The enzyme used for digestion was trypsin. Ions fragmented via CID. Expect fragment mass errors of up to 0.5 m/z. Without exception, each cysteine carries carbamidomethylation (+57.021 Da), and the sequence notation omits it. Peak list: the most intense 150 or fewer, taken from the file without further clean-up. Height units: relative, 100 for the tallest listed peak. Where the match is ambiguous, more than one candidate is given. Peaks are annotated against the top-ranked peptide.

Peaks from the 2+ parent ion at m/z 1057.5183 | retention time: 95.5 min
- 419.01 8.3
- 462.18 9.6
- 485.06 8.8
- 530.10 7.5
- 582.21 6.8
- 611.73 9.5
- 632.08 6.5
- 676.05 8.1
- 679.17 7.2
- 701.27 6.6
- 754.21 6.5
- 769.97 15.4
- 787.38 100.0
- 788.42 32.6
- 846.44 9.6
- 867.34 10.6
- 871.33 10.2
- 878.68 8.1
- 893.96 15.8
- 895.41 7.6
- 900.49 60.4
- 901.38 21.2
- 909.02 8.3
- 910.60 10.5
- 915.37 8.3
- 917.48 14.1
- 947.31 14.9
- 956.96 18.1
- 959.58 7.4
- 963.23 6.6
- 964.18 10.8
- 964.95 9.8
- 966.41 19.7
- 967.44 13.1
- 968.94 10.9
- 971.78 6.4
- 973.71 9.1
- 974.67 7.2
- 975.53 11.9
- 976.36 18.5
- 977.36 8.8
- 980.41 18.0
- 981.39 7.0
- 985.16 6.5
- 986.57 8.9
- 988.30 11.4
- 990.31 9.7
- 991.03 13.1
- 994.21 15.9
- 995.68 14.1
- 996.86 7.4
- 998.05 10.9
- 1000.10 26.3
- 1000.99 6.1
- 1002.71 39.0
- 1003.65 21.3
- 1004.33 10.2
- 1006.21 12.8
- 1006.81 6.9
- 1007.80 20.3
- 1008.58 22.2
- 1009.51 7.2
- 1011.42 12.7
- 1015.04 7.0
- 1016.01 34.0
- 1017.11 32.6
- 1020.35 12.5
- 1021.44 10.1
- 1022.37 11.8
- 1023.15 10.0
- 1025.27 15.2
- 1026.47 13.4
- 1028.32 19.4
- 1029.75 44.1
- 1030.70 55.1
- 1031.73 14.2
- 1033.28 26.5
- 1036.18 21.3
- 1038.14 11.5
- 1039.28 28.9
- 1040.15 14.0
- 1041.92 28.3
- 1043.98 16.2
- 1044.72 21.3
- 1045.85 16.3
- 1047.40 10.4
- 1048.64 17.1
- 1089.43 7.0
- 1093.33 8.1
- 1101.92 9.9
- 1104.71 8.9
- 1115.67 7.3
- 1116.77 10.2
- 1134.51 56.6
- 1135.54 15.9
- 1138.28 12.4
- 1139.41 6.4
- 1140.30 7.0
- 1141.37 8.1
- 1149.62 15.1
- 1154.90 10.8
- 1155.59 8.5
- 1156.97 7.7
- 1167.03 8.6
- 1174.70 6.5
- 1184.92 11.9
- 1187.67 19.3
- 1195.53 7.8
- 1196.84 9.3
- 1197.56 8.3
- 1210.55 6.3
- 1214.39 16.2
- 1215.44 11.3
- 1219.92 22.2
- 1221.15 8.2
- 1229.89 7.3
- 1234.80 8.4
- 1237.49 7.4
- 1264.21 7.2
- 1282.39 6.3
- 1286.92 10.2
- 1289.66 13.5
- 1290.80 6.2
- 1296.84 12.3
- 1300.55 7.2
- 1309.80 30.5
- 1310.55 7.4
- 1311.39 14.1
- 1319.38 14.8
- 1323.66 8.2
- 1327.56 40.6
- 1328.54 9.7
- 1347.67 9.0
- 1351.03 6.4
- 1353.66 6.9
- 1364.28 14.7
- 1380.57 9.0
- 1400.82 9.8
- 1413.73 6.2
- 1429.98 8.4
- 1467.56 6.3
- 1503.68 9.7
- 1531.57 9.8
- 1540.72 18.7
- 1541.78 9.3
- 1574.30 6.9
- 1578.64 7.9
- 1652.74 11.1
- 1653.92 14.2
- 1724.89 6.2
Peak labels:
462.18: y4
787.38: y7
900.49: y8
1047.40: y9
1134.51: y10
1380.57: y12
1540.72: y13
1653.92: y14
1724.89: y15
980.41: b9
1214.39: b11
1327.56: b12
1652.74: b15
1048.64: p-H2O 2+
788.42: y7 M+1
901.38: y8 M+1
981.39: b9 M+1
1135.54: y10 M+1
1215.44: b11 M+1
1328.54: b12 M+1
1541.78: y13 M+1
Leading candidate: CASAAICFVSFLPDILDSK (confidence 99%)
PTMs: only the fixed ones | Chemical formula: C94H148N22O29S2 | Monoisotopic mass: 2113.0224 Da | Mass error: -0.2 ppm | Matched intensity: 23% | Cleavages seen: 9 of 18